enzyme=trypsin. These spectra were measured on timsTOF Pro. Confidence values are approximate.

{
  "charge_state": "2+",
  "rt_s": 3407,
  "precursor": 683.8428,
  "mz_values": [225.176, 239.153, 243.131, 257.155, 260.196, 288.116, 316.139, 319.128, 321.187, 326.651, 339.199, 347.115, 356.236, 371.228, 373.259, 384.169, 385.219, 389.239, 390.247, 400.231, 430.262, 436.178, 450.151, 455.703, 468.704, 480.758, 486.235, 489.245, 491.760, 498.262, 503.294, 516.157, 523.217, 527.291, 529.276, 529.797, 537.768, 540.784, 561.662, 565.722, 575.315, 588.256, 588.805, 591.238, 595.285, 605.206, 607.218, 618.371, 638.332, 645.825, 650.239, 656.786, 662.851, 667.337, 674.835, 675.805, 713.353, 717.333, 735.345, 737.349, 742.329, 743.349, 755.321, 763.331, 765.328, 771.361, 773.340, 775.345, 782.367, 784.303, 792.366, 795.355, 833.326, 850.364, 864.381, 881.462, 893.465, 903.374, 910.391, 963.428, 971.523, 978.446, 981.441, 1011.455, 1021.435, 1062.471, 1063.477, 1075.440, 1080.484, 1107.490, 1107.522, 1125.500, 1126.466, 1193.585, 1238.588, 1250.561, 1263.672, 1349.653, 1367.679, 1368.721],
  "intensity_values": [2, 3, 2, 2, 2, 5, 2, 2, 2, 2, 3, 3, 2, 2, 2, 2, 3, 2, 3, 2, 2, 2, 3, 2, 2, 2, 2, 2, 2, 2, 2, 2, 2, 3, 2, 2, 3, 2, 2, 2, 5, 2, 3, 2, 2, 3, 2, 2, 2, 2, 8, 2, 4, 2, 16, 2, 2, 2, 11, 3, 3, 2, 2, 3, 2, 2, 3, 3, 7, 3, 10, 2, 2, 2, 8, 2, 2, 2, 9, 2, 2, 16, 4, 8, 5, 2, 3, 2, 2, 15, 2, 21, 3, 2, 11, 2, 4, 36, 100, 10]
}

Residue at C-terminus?
K, that is, lysine.

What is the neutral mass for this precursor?
Mass (neutral) 1365.671 Da, computed as (m/z − 1.00728) × 2.

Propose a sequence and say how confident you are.
KLNFEC[+57.0215]WEIK 0.99

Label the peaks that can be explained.
| m/z | ion |
|---|---|
| 1125.50 | y8 |
| 674.84 | precursor-H2O++ |
| 978.45 | b7 |
| 1107.49 | b8 |
| 735.35 | y5 |
| 1238.59 | y9 |
| 792.37 | b6 |
| 864.38 | y6 |
| 1011.46 | y7 |
| 575.32 | y4 |
| 339.20 | b3-NH3 |
| 775.35 | b6-NH3 |
| 717.33 | y5-H2O |
| 371.23 | y3-H2O |
| 389.24 | y3 |
| 260.20 | y2 |
| 503.29 | b4 |